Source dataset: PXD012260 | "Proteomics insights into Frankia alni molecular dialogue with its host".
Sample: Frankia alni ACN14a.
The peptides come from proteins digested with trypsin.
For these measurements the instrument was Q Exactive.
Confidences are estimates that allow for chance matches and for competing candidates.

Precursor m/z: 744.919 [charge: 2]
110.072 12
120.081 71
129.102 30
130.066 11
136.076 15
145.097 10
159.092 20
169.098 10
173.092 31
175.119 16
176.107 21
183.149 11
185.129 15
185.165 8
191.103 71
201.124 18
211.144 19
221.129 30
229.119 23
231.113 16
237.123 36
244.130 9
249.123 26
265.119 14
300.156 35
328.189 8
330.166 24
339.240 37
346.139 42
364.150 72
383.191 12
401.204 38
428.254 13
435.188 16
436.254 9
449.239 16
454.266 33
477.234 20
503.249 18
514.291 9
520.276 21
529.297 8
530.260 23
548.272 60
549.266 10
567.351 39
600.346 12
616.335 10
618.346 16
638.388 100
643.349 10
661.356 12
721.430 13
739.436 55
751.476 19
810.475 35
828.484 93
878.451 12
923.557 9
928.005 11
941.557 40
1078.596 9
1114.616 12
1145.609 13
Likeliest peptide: FTDLAIPLKDLATA
How sure: 99%
Modifications: none
Elemental formula: C69H113N15O21
Monoisotopic mass: 1487.8235 Da
Bonds covered: 8 of 13
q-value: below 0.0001
From protein: Ferredoxin reductase (FRAAL3171, Q0RKZ0)
Residues: 383-396
Species: Frankia alni
Neutral mass: 1487.823 Da
Residues whose order the peaks leave open: F1-T2, P7-L8, K9-D10, L11-A12, T13-A14
Ion assignments: 120.081 [imm F], 173.092 [y2-H2O], 183.149 [int(IP-CO)], 185.129 [int(LA)], 191.103 [y2], 201.124 [int(DL-CO)], 211.144 [int(IP)], 221.129 [a2], 229.119 [int(DL)], 231.113 [b2-H2O], 244.130 [y3-H2O], 249.123 [b2], 300.156 [int(DLA)], 330.166 [int(TDL)], 339.240 [int(PLK)], 346.139 [b3-H2O], 364.150 [b3], 401.204 [int(TDLA)], 428.254 [int(KDLA)], 449.239 [a4], 454.266 [int(PLKD)], 477.234 [b4], 520.276 [a5], 530.260 [b5-H2O], 548.272 [b5], 567.351 [int(PLKDL)], 618.346 [y6], 638.388 [int(PLKDLA)], 643.349 [b6-H2O], 661.356 [b6], 810.475 [y8-H2O], 828.484 [y8], 923.557 [y9-H2O], 1114.616 [b10]